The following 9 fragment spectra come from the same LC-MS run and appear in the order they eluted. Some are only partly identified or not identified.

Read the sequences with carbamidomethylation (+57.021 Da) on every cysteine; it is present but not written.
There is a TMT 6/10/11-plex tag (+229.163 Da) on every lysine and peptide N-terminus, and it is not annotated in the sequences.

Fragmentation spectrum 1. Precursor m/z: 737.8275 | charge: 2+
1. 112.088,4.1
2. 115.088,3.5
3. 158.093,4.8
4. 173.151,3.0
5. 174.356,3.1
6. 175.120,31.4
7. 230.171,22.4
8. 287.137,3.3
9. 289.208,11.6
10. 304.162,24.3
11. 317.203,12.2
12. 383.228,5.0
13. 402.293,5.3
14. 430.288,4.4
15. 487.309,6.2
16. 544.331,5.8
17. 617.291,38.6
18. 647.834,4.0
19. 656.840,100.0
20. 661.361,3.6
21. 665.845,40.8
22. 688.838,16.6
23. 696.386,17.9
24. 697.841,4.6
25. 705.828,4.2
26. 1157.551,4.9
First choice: SLGGM[Oxidation]S[Phospho]PSEER
Match probability: 99%
Chemical formula: C53[13C]4H97N15[15N]O25PS | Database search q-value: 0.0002 | Species: Mus musculus | Precursor neutral mass: 1473.640 Da | Order not shown by the fragments: M5-S6, P7-E9
Peak assignments: y1 175.120, y2 304.162, y5 617.291, b1 317.203, b2 430.288, b3 487.309, b4 544.331, y1-NH3 158.093, y2-NH3 287.137, a1 289.208, a2 402.293, parent-H3PO4(2+) 688.838, parent-CH4SO(2+) 705.828, R-NH3 immonium 112.088, intact tag 230.171

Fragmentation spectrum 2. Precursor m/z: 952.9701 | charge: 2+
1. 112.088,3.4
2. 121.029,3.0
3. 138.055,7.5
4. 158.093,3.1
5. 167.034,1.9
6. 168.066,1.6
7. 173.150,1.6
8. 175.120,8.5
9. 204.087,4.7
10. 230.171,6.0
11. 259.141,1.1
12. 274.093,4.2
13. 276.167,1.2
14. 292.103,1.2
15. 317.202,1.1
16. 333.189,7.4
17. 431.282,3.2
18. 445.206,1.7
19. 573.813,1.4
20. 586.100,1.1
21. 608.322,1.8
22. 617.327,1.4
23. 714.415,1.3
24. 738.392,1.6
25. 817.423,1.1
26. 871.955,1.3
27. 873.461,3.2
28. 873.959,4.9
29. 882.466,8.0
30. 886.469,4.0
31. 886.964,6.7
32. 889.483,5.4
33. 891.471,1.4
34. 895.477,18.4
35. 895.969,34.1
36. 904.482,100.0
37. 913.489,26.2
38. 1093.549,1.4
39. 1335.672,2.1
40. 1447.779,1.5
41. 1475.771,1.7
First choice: SRTAS[Phospho]GSSVTSLEGTR
Match probability: 55%
Could also be: SRT[Phospho]ASGSSVTSLEGTR 25%
Species: Mus musculus | Precursor neutral mass: 1903.926 Da
Peak assignments (top candidate): y1 175.120, y2 276.167, y3 333.189, y11 1093.549, b1 317.202, y1-NH3 158.093, y2-NH3 259.141, y4-NH3 445.206, b5-H3PO4 714.415, R-NH3 immonium 112.088, intact tag 230.171

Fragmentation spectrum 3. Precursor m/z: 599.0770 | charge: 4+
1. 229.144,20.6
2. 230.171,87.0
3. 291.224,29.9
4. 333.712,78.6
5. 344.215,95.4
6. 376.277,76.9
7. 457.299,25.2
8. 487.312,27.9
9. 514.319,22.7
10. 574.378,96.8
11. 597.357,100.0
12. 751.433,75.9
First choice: NLGT[Phospho]PTSSTPRPSITPTK
Match probability: 60%
Could also be: NLGTPTSSTPRPSIT[Phospho]PTK 10%; NLGTPTSST[Phospho]PRPSITPTK 5%
Precursor neutral mass: 2392.279 Da
Peak assignments (top candidate): y1 376.277, y3 574.378, b1 344.215, b2 457.299, b3 514.319, b4-H3PO4 597.357, intact tag 230.171

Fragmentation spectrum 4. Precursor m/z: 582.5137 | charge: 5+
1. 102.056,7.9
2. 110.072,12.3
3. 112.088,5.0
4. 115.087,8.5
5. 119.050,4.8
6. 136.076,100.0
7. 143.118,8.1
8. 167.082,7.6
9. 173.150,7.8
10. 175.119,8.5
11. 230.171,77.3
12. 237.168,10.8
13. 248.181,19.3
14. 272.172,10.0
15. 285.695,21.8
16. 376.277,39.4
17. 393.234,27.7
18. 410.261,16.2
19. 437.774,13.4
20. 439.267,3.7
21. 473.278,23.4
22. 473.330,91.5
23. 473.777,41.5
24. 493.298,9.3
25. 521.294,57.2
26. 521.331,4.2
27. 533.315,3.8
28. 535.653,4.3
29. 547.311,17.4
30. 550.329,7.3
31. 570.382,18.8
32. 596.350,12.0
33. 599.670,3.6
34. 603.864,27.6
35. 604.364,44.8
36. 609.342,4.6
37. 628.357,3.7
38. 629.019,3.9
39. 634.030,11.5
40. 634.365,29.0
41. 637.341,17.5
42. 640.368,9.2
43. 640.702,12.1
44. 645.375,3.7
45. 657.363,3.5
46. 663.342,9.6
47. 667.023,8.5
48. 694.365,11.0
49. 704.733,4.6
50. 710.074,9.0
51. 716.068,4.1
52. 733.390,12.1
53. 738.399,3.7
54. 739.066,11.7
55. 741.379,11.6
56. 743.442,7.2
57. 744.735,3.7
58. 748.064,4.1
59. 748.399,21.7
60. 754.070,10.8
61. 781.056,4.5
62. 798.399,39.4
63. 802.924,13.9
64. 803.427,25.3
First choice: YQYGGLNSGRPVT[Phospho]PPRTANPPK
Match probability: 98%
Chemical formula: C121[13C]8H205N34[15N]2O38P | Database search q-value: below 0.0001 | Species: Mus musculus | Precursor neutral mass: 2907.532 Da | Order not shown by the fragments: Y3-G4, L6-S8, G9-R10, P11-V12, P14-N19
Peak assignments: y1 376.277, y2 473.330, y2(2+) 237.168, y3 570.382, y3(2+) 285.695, y9(2+) 603.864, y10(2+) 694.365, y14(3+) 599.670, b1 393.234, b2 521.294, b4 741.379, b5 798.399, b10(2+) 663.342, y10-H3PO4(2+) 645.375, y12-H3PO4(2+) 743.442, b13-H3PO4(2+) 802.924, a2 493.298, int(PPRTAN) 637.341, R-NH3 immonium 112.088, Y immonium 136.076, intact tag 230.171, b13-H3PO4(2+) isotope 803.427

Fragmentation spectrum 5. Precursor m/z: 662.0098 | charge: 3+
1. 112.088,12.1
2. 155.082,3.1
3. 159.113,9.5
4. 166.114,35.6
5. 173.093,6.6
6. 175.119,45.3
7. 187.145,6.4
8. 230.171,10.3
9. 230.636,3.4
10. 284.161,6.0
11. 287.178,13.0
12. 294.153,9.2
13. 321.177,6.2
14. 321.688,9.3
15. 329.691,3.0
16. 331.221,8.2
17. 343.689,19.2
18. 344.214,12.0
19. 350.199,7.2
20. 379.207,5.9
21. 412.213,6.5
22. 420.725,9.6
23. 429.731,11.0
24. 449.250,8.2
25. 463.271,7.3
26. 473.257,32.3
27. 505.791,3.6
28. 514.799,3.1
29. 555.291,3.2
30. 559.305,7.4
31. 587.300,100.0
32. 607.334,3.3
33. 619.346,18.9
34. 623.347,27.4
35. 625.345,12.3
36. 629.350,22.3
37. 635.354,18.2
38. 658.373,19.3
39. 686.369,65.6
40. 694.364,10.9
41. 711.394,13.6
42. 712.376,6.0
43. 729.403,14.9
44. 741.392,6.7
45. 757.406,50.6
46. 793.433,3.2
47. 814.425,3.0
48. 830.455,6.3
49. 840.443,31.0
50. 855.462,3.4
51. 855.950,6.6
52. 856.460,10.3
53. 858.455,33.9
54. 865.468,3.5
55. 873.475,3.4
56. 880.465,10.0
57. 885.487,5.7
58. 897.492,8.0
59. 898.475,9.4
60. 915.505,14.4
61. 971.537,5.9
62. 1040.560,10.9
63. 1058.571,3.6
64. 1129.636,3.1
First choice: NENVATLSVSS[Phospho]LERR
Match probability: 85%
Could also be: NENVATLSVS[Phospho]SLERR 10%
Chemical formula: C76[13C]4H140N24[15N]O31P | Species: Mus musculus | Precursor neutral mass: 1983.008 Da | Order not shown by the fragments: V9-S11
Peak assignments (top candidate): y1 175.119, y2 331.221, y2(2+) 166.114, y3(2+) 230.636, y4(2+) 287.178, b1 344.214, b2 473.257, b3 587.300, b4 686.369, b5 757.406, b6 858.455, b7 971.537, b8 1058.571, y5-H3PO4(2+) 321.688, y6-H3PO4 729.403, y8-H3PO4 915.505, y9-H3PO4(2+) 514.799, y10-H3PO4 1129.636, b6-H2O 840.443, b8-H2O 1040.560, b14-H3PO4(2+) 856.460, a3 559.305, a4 658.373, a6 830.455, parent-H3PO4(3+) 629.350, int(AT-H2O) 155.082, int(AT) 173.093, R-NH3 immonium 112.088, intact tag 230.171

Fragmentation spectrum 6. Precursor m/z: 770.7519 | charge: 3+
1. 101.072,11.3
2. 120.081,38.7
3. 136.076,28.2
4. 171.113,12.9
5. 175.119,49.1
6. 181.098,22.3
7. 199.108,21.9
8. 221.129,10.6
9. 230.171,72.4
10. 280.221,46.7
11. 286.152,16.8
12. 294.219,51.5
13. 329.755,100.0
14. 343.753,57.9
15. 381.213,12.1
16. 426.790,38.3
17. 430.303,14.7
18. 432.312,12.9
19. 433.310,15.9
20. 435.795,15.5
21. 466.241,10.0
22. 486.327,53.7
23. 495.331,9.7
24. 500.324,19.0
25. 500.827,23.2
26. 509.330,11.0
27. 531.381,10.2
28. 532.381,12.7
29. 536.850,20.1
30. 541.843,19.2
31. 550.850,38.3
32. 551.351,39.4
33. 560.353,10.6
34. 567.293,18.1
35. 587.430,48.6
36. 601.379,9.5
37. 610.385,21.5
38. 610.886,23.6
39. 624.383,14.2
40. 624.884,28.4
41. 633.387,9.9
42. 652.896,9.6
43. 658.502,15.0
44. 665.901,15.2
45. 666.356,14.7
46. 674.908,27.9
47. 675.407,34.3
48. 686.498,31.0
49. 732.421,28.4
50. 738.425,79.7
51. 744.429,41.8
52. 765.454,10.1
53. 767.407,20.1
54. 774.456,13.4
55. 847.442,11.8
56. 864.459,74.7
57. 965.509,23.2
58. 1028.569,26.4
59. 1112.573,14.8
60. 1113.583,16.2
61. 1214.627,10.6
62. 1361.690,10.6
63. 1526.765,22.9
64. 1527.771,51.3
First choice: KVPS[Phospho]FTFTPTVTYQR
Match probability: 55%
Could also be: KVPSFT[Phospho]FTPTVTYQR 40%
Species: Mus musculus | Precursor neutral mass: 2309.234 Da
Peak assignments (top candidate): y1 175.119, y3 466.241, y4 567.293, y5 666.356, y6 767.407, y7 864.459, y8 965.509, y9 1112.573, b1 587.430, b1(2+) 294.219, b2 686.498, b2(2+) 343.753, y2-NH3 286.152, y13-H3PO4 1526.765, b4-H3PO4(2+) 426.790, b5-H3PO4(2+) 500.324, b6-H3PO4(2+) 550.850, b7-H3PO4(2+) 624.383, b8-H3PO4(2+) 674.908, a2 658.502, int(TP-CO) 171.113, int(TP-H2O) 181.098, int(TP) 199.108, Q immonium 101.072, F immonium 120.081, Y immonium 136.076, intact tag 230.171, b5-H3PO4(2+) isotope 500.827, b6-H3PO4(2+) isotope 551.351, b8-H3PO4(2+) isotope 675.407, y9 isotope 1113.583

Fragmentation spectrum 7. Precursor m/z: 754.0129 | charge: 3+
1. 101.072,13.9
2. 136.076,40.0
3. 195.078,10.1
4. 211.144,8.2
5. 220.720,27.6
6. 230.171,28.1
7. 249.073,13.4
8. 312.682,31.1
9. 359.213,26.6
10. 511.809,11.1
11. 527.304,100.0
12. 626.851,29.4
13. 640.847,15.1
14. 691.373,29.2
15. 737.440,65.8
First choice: EPAPLLS[Phospho]AQYETLSDSDD
Match probability: 30%
Could also be: EPAPLLSAQYETLS[Phospho]DSDD 10%; EPAPLLSAQY[Phospho]ETLSDSDD 10%; EPAPLLSAQYET[Phospho]LSDSDD 5%
Precursor neutral mass: 2259.017 Da
Peak assignments (top candidate): y2 249.073, b1 359.213, b3 527.304, b5 737.440, int(PL) 211.144, Q immonium 101.072, Y immonium 136.076, intact tag 230.171

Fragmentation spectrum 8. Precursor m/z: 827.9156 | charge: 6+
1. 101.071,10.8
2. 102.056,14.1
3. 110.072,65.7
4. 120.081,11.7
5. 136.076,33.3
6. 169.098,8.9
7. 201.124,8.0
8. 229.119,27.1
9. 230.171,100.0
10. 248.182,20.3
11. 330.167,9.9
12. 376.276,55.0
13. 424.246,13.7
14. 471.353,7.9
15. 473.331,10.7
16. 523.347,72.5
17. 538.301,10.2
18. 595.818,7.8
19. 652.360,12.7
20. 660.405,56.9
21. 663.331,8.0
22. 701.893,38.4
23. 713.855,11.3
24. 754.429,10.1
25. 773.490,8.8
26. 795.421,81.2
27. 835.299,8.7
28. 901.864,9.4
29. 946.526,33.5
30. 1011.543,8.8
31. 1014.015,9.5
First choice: GS[Phospho]Y[Phospho]M[Oxidation]EVEDNRSQVETEDLILKPGVVHVIDIDRGEEK
Match probability: 20%
Could also be: GS[Phospho]YM[Oxidation]EVEDNRS[Phospho]QVETEDLILKPGVVHVIDIDRGEEK 15%; GS[Phospho]YM[Oxidation]EVEDNRSQVET[Phospho]EDLILKPGVVHVIDIDRGEEK 10%; GSY[Phospho]M[Oxidation]EVEDNRS[Phospho]QVETEDLILKPGVVHVIDIDRGEEK 5%
Precursor neutral mass: 4961.450 Da
Peak assignments (top candidate): y1 376.276, y5(2+) 424.246, y7(2+) 538.301, y8(2+) 595.818, y9(2+) 652.360, y10(2+) 701.893, y15(2+) 946.526, y20(3+) 901.864, int(VET) 330.167, Q immonium 101.071, E immonium 102.056, H immonium 110.072, Y immonium 136.076, intact tag 230.171

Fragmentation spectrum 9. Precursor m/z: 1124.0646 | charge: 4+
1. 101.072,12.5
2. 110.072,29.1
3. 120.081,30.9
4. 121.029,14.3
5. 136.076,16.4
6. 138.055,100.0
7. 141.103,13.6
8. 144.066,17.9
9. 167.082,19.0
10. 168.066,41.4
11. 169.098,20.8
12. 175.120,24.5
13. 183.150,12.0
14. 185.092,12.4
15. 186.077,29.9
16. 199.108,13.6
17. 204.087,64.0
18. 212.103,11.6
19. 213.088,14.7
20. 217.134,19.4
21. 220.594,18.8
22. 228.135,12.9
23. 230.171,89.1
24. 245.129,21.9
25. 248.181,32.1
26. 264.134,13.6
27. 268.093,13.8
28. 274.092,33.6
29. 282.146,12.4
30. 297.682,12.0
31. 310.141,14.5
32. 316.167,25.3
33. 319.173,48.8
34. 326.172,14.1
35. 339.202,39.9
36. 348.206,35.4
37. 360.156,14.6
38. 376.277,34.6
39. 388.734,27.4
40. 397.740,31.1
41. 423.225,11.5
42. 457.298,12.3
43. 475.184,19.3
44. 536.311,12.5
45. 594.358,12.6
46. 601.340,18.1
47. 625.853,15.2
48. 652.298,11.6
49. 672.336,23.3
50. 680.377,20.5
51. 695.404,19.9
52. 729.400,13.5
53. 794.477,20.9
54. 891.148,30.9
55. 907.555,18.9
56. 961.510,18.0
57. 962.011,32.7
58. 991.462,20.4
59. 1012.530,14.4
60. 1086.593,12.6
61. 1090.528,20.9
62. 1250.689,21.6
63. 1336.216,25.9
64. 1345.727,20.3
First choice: INHTVILDDPFDDPPDLLIPDRS[Phospho]PEPTKEQLDSGR
Match probability: 85%
Chemical formula: C189[13C]8H313N48[15N]2O67P | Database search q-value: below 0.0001 | Species: Mus musculus | Precursor neutral mass: 4492.229 Da | Order not shown by the fragments: I1-N2, L7-D9, P10-E25, P26-D32, S33-G34
Peak assignments: y1 175.120, y3 319.173, y10(2+) 680.377, b2 457.298, b3 594.358, b3(2+) 297.682, b4 695.404, b4(2+) 348.206, b5 794.477, b5(2+) 397.740, b6 907.555, b9 1250.689, b9(2+) 625.853, y22-H3PO4(2+) 1336.216, b4-H2O(2+) 339.202, b5-H2O(2+) 388.734, int(DPP) 310.141, int(PDL) 326.172, int(DPF) 360.156, int(PPDL) 423.225, int(DDPF) 475.184, int(PPDLL) 536.311, Q immonium 101.072, H immonium 110.072, F immonium 120.081, intact tag 230.171

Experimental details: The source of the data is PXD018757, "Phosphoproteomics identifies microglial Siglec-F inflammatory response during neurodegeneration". The sample material stems from Mus musculus. Recorded for this sample: method: TMT labelled, phosphopeptide enrichment, LC-MS/MS. Digest: trypsin. Ion dissociation was performed by HCD.